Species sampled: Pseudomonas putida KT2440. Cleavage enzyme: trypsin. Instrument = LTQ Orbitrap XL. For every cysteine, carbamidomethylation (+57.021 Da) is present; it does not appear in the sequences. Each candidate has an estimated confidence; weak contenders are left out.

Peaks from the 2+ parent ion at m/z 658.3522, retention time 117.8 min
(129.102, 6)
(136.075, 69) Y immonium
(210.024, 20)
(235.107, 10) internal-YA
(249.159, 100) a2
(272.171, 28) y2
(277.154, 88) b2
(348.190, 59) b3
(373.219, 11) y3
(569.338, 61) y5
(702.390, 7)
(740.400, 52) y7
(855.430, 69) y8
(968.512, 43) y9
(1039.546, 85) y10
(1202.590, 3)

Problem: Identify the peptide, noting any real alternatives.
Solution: IYALDGNPVTPR
Match probability: 99%

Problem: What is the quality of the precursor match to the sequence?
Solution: Error -2.5 ppm vs. calculated m/z 658.3539.